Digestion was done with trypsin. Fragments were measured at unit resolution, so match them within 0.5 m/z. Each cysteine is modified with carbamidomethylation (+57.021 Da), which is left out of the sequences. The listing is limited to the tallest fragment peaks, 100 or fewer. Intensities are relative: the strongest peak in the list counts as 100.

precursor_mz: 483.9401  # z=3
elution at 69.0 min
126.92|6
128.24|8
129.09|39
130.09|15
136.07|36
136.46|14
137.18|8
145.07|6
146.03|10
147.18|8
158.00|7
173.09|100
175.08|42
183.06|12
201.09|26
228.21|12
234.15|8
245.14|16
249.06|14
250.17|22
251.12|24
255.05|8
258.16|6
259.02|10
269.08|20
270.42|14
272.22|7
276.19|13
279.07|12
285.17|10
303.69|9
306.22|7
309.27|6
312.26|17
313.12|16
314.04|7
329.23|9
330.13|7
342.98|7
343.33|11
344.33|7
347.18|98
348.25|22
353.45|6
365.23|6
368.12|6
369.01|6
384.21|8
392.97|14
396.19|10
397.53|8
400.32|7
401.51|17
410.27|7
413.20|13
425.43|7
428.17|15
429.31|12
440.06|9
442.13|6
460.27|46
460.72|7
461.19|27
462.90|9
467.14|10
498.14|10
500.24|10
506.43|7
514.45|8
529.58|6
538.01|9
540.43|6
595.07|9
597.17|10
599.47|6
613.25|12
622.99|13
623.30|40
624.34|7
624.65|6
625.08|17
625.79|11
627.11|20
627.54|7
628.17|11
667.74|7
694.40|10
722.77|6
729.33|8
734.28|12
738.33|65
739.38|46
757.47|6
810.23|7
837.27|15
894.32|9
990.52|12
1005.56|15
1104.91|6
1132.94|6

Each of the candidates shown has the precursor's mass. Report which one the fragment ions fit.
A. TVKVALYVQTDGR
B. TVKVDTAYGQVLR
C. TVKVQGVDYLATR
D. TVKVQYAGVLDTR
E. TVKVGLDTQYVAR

Answer: C
Tally of matched b and y ions: 8 for A, 10 for B, 16 for C, 9 for D and 8 for E.

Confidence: 99%
Marked peaks: y1+ at 175.08, y2+ at 276.19, y3+ at 347.18, y4+ at 460.27, y5+ at 623.30, y6+ at 738.33, y7+ at 837.27, y8+ at 894.32, y11++ at 625.79, b2+ at 201.09, b3+ at 329.23, b4+ at 428.17, b6+ at 613.25, b9+ at 990.52, y2-H2O+ at 258.16, b2-H2O+ at 183.06, b7-H2O+ at 694.40, a2+ at 173.09, immonium Y at 136.07, y5+ 13C at 624.34